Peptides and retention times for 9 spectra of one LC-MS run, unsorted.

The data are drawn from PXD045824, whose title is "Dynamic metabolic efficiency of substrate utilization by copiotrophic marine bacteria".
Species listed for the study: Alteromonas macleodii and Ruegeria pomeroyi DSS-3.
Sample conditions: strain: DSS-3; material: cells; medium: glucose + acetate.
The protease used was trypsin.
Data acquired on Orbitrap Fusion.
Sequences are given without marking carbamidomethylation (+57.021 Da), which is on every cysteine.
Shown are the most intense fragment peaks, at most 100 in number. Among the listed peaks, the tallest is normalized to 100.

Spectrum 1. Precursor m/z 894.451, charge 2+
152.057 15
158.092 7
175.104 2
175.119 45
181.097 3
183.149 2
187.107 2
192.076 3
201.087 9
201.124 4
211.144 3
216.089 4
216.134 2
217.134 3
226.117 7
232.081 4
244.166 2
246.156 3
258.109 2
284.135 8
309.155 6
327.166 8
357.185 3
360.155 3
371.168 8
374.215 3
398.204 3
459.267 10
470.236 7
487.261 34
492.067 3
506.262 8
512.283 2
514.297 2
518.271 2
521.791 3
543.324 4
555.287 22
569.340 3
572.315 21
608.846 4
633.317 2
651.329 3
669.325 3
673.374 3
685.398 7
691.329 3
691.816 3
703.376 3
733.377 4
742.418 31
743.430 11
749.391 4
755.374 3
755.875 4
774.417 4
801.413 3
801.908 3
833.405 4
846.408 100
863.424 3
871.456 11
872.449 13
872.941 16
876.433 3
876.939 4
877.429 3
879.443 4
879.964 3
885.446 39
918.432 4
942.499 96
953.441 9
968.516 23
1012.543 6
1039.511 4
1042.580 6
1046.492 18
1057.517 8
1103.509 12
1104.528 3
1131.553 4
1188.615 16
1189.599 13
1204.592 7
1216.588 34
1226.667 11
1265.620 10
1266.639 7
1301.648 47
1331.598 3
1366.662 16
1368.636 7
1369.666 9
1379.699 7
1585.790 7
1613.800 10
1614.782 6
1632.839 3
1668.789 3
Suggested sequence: VSGSRPFDAEGLPTQAR
Match probability: 90%
Other possibilities: none
Assigned peaks: 158.09 (y1-NH3), 175.12 (y1), 183.15 (int LP-CO), 187.11 (b2), 201.09 (int AE), 211.14 (int LP), 216.13 (a3), 226.12 (b3-H2O), 246.16 (y2), 258.11 (int AEG), 309.16 (int PTQ-H2O), 327.17 (int PTQ), 357.19 (y3-NH3), 360.16 (int PFD), 374.22 (y3), 398.20 (int PTQA), 459.27 (a5), 470.24 (b5-NH3), 487.26 (b5), 555.29 (y5-NH3), 572.32 (y5), 651.33 (y12++), 685.40 (y6), 742.42 (y7), 846.41 (b8), 871.46 (y8), 885.45 (parent-H2O++), 942.50 (y9), 1039.51 (y10-H2O), 1046.49 (b10), 1057.52 (y10), 1103.51 (b11), 1204.59 (y11), 1216.59 (b12), 1301.65 (y12), 1585.79 (a16), 1613.80 (b16)
RT (min): 65.5

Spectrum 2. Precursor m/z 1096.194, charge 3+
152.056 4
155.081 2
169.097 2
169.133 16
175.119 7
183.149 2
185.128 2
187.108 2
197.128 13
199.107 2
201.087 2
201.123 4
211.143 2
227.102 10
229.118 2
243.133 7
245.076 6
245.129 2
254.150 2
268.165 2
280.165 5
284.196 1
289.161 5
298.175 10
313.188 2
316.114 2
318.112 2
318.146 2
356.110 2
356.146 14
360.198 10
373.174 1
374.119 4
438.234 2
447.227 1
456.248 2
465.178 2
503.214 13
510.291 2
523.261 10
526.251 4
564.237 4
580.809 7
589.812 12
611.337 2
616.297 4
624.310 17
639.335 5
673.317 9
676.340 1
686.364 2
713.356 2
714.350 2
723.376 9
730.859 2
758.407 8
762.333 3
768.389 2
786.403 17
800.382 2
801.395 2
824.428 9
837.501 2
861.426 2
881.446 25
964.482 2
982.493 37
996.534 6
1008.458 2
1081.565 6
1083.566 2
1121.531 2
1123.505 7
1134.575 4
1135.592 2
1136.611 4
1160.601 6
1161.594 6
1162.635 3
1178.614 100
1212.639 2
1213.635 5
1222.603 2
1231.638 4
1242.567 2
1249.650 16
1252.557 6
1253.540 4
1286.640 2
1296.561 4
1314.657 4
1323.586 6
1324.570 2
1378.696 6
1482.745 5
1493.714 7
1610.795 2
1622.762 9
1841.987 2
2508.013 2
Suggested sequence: IGLPEEFPLSFTM(+15.99)SVEDEAPVTGTVTYANR
Match probability: 99%
Other possibilities: none
Assigned peaks: 169.10 (int AP), 169.13 (int PV-CO), 175.12 (y1), 183.15 (int LP-CO), 187.11 (int SV), 197.13 (int PV), 199.11 (int PE-CO), 201.09 (int EA), 201.12 (int LS), 211.14 (int LP), 227.10 (int PE), 229.12 (int VE), 245.08 (int ED), 245.13 (int FP), 268.17 (int GLP), 280.17 (int PLS-H2O), 284.20 (b3), 289.16 (y2), 298.18 (int PLS), 316.11 (int DEA), 356.11 (int EDE-H2O), 356.15 (int PEE), 360.20 (y3), 374.12 (int EDE), 456.25 (int PVTGT), 503.21 (int PEEF), 510.29 (b5), 523.26 (y4), 580.81 (y11-H2O++), 589.81 (y11++), 611.34 (a6), 624.31 (y5), 639.34 (b6), 723.38 (y6), 758.41 (a7), 768.39 (b7-H2O), 786.40 (b7), 824.43 (y7), 861.43 (y16++), 881.45 (y8), 964.48 (y9-H2O), 982.49 (y9), 996.53 (b9), 1081.57 (y10), 1083.57 (b10), 1160.60 (y11-H2O), 1161.59 (y11-NH3), 1178.61 (y11), 1212.64 (b11-H2O), 1231.64 (y12-H2O), 1249.65 (y12), 1378.70 (y13), 1493.71 (y14), 1622.76 (y15)
RT (min): 130.6

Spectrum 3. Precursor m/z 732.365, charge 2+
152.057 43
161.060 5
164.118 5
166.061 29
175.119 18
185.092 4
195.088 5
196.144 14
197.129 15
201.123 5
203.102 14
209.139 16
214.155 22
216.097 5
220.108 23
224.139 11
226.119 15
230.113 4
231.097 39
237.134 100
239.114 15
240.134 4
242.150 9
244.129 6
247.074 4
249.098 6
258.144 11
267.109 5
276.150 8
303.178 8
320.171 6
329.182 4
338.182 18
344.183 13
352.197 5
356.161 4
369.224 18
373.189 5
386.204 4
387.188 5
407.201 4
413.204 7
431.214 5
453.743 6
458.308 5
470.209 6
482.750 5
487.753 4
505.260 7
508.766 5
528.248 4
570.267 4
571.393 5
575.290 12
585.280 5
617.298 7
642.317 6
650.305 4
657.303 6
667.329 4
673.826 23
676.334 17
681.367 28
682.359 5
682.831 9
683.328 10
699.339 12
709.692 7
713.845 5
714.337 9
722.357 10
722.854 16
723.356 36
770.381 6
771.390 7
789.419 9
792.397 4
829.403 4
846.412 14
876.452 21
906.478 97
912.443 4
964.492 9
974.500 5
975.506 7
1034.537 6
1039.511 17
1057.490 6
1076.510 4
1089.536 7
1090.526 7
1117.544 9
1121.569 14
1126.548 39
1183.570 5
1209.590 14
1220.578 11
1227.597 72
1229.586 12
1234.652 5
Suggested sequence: VHTSYSITGANTGR
Match probability: 99%
Other possibilities: none
Assigned peaks: 175.12 (y1), 209.14 (a2), 230.11 (int TGA), 237.13 (b2), 320.17 (b3-H2O), 338.18 (b3), 386.20 (y8-H2O++), 407.20 (b4-H2O), 570.27 (b5-H2O), 575.29 (y6), 657.30 (b6-H2O), 673.83 (y13-H2O++), 676.33 (y7), 682.83 (y13++), 683.33 (y13++ M+1), 723.36 (parent-H2O++), 770.38 (b7-H2O), 789.42 (y8), 876.45 (y9), 1039.51 (y10), 1126.55 (y11), 1209.59 (y12-H2O), 1227.60 (y12)
Apparently also in the isolation window: TELSQPQPTNPPR (2+, m/z 732.87): 231.10 (b2), 344.18 (b3), 369.22 (y3), 431.21 (b4), 681.37 (y6), 906.48 (y8), 1034.54 (y9), 1121.57 (y10), 1234.65 (y11)
RT (min): 45.0

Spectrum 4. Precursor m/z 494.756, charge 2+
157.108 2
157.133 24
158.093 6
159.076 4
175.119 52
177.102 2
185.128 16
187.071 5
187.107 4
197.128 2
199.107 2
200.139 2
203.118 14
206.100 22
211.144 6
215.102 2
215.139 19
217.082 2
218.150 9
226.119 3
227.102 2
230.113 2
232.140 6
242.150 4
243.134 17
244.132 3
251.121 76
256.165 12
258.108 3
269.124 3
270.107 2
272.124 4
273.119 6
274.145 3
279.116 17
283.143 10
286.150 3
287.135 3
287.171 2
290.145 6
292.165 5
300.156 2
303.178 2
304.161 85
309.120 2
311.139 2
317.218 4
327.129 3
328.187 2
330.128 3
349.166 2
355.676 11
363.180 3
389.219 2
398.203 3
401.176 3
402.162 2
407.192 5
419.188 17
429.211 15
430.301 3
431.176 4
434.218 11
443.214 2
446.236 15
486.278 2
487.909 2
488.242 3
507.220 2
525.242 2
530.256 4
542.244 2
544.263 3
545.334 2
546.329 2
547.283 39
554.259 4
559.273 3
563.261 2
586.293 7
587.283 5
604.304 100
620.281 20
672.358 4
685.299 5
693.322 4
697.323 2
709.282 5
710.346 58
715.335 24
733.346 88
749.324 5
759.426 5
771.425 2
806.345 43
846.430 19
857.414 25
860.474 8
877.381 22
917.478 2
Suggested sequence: AAIEGTGVDR
Match probability: 99%
Other possibilities: none
Assigned peaks: 157.11 (y1-H2O), 158.09 (y1-NH3), 175.12 (y1), 256.17 (b3), 272.12 (int GVD), 273.12 (y2-NH3), 274.15 (y5++), 290.15 (y2), 300.16 (int IEG), 429.21 (y4-NH3), 446.24 (y4), 530.26 (y5-NH3), 547.28 (y5), 586.29 (y6-H2O), 587.28 (y6-NH3), 604.30 (y6), 715.34 (y7-H2O), 733.35 (y7), 846.43 (y8)
Apparently also in the isolation window: LAGEGEAGMR (2+, m/z 495.74): 185.13 (b2), 242.15 (b3), 363.18 (y3), 434.22 (y4), 563.26 (y5), 620.28 (y6), 749.32 (y7), 806.35 (y8), 877.38 (y9)
RT (min): 38.9

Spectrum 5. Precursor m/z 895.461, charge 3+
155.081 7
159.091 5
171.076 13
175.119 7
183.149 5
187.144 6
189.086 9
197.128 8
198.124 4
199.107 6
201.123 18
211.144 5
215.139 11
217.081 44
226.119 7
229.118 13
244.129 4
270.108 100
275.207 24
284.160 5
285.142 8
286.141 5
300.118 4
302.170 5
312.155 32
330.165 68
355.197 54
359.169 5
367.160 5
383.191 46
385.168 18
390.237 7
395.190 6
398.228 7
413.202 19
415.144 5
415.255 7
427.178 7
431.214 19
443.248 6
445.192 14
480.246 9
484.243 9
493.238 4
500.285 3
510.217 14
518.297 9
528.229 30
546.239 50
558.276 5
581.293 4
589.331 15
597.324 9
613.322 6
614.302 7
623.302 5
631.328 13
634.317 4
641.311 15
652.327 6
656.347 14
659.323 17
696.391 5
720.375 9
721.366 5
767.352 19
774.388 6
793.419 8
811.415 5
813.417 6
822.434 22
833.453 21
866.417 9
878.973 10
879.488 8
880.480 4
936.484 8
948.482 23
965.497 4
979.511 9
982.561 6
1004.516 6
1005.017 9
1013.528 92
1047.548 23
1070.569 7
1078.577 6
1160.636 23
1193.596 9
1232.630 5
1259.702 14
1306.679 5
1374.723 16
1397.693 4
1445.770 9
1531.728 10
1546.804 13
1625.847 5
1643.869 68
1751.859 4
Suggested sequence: TDLTDIPGDLPTADVLVDLMAQDKK
Match probability: 99%
Other possibilities: none
Assigned peaks: 155.08 (int PG), 183.15 (int IP-CO), 187.14 (int LT-CO), 189.09 (a2), 197.13 (int LT-H2O), 199.11 (int PT), 201.12 (int DL-CO), 211.14 (int IP), 215.14 (int LT), 217.08 (b2), 229.12 (int DL), 244.13 (int DK), 270.11 (int PGD), 275.21 (y2), 286.14 (int GDL), 302.17 (a3), 312.16 (b3-H2O), 330.17 (b3), 383.19 (int DIPG), 385.17 (int PTAD), 390.24 (y3), 413.20 (b4-H2O), 431.21 (b4), 443.25 (int LTDI), 445.19 (int DLTD), 480.25 (int PGDLP), 484.24 (int PTADV), 500.29 (y4-H2O), 518.30 (y4), 528.23 (b5-H2O), 546.24 (b5), 581.29 (int PGDLPT), 589.33 (y5), 597.32 (int PTADVL), 631.33 (a6), 641.31 (b6-H2O), 659.32 (b6), 720.38 (y6), 822.43 (y15++), 833.45 (y7), 878.97 (y16++), 936.48 (y17++), 948.48 (y8), 1004.52 (y19-H2O++), 1005.02 (y19-NH3++), 1013.53 (y19++), 1047.55 (y9), 1160.64 (y10), 1259.70 (y11), 1374.72 (y12), 1445.77 (y13), 1546.80 (y14), 1625.85 (y15-H2O), 1643.87 (y15)
RT (min): 133.9

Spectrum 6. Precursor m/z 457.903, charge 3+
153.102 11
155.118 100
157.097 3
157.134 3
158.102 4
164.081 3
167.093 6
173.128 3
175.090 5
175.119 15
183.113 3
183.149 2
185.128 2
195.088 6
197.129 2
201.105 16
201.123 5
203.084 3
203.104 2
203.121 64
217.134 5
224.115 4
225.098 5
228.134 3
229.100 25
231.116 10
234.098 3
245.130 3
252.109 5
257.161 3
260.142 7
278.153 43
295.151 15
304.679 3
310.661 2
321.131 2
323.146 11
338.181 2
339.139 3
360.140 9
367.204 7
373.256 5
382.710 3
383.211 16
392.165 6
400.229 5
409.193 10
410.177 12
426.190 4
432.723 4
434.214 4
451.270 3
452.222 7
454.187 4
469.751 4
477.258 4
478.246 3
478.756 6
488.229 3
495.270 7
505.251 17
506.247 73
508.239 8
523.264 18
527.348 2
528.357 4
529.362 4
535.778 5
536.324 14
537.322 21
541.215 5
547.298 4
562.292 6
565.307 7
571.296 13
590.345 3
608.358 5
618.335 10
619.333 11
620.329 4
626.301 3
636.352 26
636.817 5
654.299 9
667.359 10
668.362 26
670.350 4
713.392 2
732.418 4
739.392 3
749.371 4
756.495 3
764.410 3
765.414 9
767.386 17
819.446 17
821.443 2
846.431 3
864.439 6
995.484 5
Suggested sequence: VMAGGHSLIPMMK
Match probability: 99%
Other possibilities: none
Assigned peaks: 203.12 (a2), 231.12 (b2), 252.11 (int GGH), 260.14 (y2-H2O), 278.15 (y2), 323.15 (int AGGH), 338.18 (int HSL), 339.14 (int GGHS), 360.14 (int PMM), 392.17 (y3-NH3), 409.19 (y3), 451.27 (int HSLI), 452.22 (parent-NH3+++), 469.75 (y8-H2O++), 478.76 (y8++), 506.25 (y4), 535.78 (y10++), 562.29 (y11-H2O++), 571.30 (y11++), 619.33 (y5), 636.82 (y12++), 732.42 (y6), 819.45 (y7)
RT (min): 79.3

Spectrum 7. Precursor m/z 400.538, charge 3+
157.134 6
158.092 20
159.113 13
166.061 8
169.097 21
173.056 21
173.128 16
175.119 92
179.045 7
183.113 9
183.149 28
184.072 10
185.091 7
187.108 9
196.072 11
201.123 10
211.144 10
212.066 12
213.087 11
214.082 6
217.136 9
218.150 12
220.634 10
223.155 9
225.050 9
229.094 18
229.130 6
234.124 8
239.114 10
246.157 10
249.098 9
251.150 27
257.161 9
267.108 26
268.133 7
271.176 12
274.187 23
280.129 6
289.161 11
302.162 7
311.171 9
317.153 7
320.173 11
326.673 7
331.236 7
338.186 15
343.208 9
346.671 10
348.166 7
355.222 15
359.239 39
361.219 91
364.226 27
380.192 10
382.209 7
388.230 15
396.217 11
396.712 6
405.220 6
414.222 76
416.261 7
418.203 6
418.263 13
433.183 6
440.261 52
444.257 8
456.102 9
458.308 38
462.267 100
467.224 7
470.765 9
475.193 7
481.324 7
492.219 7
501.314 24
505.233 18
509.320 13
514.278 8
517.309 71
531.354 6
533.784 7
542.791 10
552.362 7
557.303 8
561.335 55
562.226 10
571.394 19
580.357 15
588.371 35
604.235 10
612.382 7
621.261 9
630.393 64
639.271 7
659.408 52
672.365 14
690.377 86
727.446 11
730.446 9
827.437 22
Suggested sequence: DGSLHEVTSVR
Match probability: 99%
Other possibilities: none
Assigned peaks: 158.09 (y1-NH3), 173.06 (b2), 175.12 (y1), 257.16 (y2-NH3), 274.19 (y2), 343.21 (y3-H2O), 361.22 (y3), 380.19 (int LHE), 405.22 (y7-H2O++), 414.22 (y7++), 444.26 (y4-H2O), 462.27 (y4), 467.22 (int SLHE), 470.77 (y8++), 492.22 (b5-H2O), 514.28 (y9++), 533.78 (y10-H2O++), 542.79 (y10++), 561.34 (y5), 621.26 (b6-H2O), 639.27 (b6), 672.37 (y6-H2O), 690.38 (y6), 827.44 (y7)
RT (min): 46.9

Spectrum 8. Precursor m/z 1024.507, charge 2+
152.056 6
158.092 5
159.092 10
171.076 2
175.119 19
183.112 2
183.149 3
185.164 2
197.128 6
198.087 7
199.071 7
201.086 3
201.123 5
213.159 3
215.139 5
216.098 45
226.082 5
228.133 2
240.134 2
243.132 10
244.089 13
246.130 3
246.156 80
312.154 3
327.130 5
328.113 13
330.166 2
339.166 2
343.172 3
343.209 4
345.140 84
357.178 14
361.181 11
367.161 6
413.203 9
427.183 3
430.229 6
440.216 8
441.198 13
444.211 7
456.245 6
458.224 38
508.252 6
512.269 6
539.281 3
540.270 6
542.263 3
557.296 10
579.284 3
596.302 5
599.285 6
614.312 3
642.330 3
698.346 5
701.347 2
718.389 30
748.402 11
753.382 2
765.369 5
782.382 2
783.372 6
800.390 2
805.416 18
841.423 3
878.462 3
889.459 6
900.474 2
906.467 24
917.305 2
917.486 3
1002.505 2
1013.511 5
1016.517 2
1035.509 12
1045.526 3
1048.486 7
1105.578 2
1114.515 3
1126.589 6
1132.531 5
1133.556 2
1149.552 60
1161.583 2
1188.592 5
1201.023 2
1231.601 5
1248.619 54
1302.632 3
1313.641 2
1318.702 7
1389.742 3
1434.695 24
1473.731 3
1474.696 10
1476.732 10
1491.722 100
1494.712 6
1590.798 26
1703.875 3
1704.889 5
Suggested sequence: TNELVGWVNETSPLFDAR
Match probability: 99%
Other possibilities: none
Assigned peaks: 158.09 (y1-NH3), 159.09 (immonium W), 175.12 (y1), 185.16 (int LV-CO), 198.09 (b2-H2O), 199.07 (b2-NH3), 213.16 (int LV), 215.14 (int EL-CO), 216.10 (b2), 243.13 (int EL), 246.16 (y2), 327.13 (b3-H2O), 328.11 (b3-NH3), 339.17 (int NEL-H2O), 343.17 (y3-H2O), 345.14 (b3), 357.18 (int NEL), 361.18 (y3), 430.23 (a4), 440.22 (b4-H2O), 441.20 (b4-NH3), 444.21 (int VNET), 456.25 (int NELV), 458.22 (b4), 508.25 (y4), 539.28 (b5-H2O), 540.27 (b5-NH3), 557.30 (b5), 596.30 (b6-H2O), 614.31 (b6), 718.39 (y6), 782.38 (b7-H2O), 783.37 (b7-NH3), 800.39 (b7), 805.42 (y7), 906.47 (y8), 1013.51 (b9), 1035.51 (y9), 1132.53 (y10-NH3), 1149.55 (y10), 1231.60 (y11-NH3), 1248.62 (y11), 1434.70 (y12), 1474.70 (y13-NH3), 1491.72 (y13), 1590.80 (y14), 1703.88 (y15), 1704.89 (y15 M+1)
RT (min): 124.4

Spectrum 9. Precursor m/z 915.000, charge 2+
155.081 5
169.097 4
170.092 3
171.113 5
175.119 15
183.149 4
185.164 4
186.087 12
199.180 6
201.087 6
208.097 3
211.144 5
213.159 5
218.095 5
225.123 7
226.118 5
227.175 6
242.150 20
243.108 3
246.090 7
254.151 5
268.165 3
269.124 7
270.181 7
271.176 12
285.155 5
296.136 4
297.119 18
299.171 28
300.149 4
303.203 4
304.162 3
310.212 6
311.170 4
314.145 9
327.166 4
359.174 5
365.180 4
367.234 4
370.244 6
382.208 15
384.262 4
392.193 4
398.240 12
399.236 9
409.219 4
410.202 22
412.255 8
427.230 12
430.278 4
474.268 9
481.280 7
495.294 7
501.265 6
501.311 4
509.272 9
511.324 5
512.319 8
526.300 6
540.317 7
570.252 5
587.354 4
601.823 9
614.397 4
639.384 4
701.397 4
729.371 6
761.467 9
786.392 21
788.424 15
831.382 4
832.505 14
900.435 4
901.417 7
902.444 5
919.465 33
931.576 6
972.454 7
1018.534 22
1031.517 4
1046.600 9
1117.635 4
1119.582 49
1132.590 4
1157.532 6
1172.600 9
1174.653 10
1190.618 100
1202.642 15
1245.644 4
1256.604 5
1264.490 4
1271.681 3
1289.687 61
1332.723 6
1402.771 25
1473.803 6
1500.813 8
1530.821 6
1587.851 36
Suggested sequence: LQGGALVATVMSNLGLER
Match probability: 99%
Other possibilities: none
Assigned peaks: 171.11 (int VA), 175.12 (y1), 185.16 (int LV-CO), 186.09 (int QG), 213.16 (int LV), 225.12 (b2-NH3), 242.15 (b2), 243.11 (int QGG), 271.18 (a3), 285.16 (int NLG), 299.17 (b3), 304.16 (y2), 314.15 (int QGGA), 398.24 (int NLGL), 399.24 (y3-H2O), 409.22 (b5-H2O), 410.20 (b5-NH3), 427.23 (b5), 474.27 (y4), 512.32 (a6), 540.32 (b6), 587.35 (y5), 639.38 (b7), 701.40 (y6), 788.42 (y7), 902.44 (y8-NH3), 919.47 (y8), 1018.53 (y9), 1119.58 (y10), 1172.60 (y11-H2O), 1190.62 (y11), 1271.68 (y12-H2O), 1289.69 (y12), 1402.77 (y13), 1473.80 (y14), 1530.82 (y15), 1587.85 (y16)
Apparently also in the isolation window: LLSPGYEEAALTPAGTGADVAFLAALAR (3+, m/z 915.82): 227.18 (b2), 430.28 (y4), 501.31 (y5), 614.40 (y6), 761.47 (y7), 832.51 (y8), 931.58 (y9), 1046.60 (y10), 1117.64 (y11), 1174.65 (y12), 1332.72 (y14), 1500.81 (y16)
RT (min): 139.1